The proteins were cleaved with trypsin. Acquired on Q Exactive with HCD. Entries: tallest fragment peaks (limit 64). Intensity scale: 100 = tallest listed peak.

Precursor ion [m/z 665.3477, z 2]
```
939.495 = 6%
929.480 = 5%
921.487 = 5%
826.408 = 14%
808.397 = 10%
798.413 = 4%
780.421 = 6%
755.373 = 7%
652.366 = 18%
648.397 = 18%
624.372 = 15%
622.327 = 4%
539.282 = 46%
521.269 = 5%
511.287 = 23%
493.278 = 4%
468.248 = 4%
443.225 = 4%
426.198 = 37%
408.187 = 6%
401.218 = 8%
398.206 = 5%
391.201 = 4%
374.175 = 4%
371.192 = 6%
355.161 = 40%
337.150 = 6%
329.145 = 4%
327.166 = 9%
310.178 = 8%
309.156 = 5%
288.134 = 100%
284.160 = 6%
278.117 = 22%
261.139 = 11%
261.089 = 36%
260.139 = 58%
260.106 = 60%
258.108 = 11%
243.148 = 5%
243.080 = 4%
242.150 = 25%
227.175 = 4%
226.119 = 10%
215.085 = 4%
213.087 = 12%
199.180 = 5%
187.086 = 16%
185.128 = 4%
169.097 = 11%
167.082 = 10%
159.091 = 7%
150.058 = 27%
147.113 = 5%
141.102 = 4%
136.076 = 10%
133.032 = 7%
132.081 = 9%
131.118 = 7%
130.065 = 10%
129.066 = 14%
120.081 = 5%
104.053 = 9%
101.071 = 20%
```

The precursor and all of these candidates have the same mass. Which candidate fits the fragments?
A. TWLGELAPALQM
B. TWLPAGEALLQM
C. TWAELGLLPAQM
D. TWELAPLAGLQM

Answer: B (TWLPAGEALLQM). How many b and y ions match? 7 for A, 9 for B, 3 for C and 5 for D.

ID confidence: 0.99
Ion assignments: y1 (150.058), y2 (278.117), y3 (391.201), y9 (929.480), b2 (288.134), b3 (401.218), b7 (755.373), b8 (826.408), b9 (939.495), y2-H2O (260.106), y2-NH3 (261.089), y3-NH3 (374.175), b8-H2O (808.397), b9-H2O (921.487), a2 (260.139), a8 (798.413), int PAG (226.119), int AGE (258.108), int AGEA (329.145), int PAGE (355.161), int GEAL (371.192), int PAGEA (426.198), int PAGEAL (539.282), Imm-Q (101.071), Imm-M (104.053), Imm-W (159.091)